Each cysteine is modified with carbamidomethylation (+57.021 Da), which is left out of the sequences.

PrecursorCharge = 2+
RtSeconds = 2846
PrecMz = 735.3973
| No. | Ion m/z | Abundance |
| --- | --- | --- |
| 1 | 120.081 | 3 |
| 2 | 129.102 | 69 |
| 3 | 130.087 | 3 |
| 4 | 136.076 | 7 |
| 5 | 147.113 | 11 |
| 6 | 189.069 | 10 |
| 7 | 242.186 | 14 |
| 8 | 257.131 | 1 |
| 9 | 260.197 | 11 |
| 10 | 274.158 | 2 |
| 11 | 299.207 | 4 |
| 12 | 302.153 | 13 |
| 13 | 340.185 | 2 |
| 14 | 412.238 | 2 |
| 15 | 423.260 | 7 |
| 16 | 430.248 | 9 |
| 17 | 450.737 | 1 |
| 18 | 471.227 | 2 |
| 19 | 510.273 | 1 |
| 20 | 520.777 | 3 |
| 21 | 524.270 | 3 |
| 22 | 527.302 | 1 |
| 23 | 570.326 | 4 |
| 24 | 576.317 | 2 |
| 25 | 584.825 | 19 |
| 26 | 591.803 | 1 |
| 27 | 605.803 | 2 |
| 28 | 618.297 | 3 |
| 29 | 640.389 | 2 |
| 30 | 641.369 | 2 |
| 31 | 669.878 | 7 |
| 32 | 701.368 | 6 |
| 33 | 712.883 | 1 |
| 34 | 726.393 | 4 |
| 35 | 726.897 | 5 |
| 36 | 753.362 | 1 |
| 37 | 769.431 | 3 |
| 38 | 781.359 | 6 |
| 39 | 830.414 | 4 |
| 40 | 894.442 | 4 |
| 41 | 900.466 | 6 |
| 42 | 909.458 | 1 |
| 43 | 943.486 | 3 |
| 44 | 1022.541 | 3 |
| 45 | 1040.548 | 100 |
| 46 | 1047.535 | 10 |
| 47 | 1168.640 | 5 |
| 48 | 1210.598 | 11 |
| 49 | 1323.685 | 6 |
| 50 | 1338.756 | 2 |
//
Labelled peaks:
mz,ion
147.11,y1 +K
260.20,y2 +L
423.26,y3 +Y
570.33,y4 +F
701.37,y5 +M
830.41,y6 +E
1040.55,y8 +PI
520.78,y8++
1168.64,y9 +K
584.83,y9++
641.37,y10++ +L
1338.76,y11 +G
669.88,y11++
189.07,b2 +MG
302.15,b3 +L
430.25,b4 +K
527.30,b5 +P
640.39,b6 +I
769.43,b7 +E
900.47,b8 +M
450.74,b8++
1047.54,b9 +F
524.27,b9++
1210.60,b10 +Y
605.80,b10++
1323.69,b11 +L
129.10,y1-H2O
130.09,y1-NH3
242.19,y2-H2O
1022.54,y8-H2O
576.32,y9-NH3++
412.24,b4-H2O
510.27,b5-NH3
274.16,a3
726.39,parent-H2O++
299.21,int. GLK
340.19,int. PIE
471.23,int. PIEM
618.30,int. PIEMF
781.36,int. PIEMFY
120.08,immonium F
136.08,immonium Y
726.90,parent-H2O++ 13C
Putative IDs:
1) MGLKPIEMFYLK: 99%
PTMs: none
Theoretical neutral mass: 1468.7822 Da
Bond coverage: 11 of 11
Neutral mass: 1468.780 Da
Residues the ladder does not order: none

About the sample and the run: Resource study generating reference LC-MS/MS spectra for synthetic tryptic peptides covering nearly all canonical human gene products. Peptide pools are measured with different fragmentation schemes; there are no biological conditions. Recorded for this sample: run type: standard. MS2 fragmentation method: HCD. The peptides are synthetic standards.